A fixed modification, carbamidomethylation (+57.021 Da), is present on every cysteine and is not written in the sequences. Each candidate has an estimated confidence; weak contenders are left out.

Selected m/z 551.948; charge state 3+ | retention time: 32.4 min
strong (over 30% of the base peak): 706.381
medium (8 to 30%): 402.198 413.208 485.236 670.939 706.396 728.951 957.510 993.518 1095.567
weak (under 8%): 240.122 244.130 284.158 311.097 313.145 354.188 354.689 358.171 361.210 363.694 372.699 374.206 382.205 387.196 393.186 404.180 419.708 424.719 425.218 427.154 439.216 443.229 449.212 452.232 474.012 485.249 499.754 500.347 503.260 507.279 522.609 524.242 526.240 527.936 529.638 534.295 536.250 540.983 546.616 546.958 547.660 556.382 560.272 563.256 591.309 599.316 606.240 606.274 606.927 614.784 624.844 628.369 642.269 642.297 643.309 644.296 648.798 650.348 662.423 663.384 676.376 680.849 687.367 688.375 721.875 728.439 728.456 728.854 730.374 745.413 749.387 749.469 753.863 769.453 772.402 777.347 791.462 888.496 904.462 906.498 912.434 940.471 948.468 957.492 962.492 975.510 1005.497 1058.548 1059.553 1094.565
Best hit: GTSGSAVTSSIPLSDFK
Estimated confidence: 90%
Modified residues: none
Molecular formula: C71H116N18O27
Theoretical neutral mass: 1652.8257 Da
Share of listed intensity explained: 30%
Identified fragments:
ion	m/z
y(6)	706.381
y(9)	993.518
internal PLSD	413.208
b(11)	948.468
y(9)-H2O	975.510
y(6)-H2O	688.375
b(7)	560.272
y(10)	1094.565
y(5)-H2O	591.309
y(8)-H2O	888.496
y(8)	906.498
b(8)-H2O	643.309

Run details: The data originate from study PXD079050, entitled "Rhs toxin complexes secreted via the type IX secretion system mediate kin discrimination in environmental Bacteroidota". This sample is of Chryseobacterium nematophagum origin. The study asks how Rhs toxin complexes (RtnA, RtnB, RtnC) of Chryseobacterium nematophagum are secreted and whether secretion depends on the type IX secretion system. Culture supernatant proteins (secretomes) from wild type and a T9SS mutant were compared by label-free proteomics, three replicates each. Sample details: material: culture supernatant (secreted proteins); genotype: wild type; time: overnight culture; extract: TCA precipitation. Cleavage enzyme: trypsin. Recorded on timsTOF HT.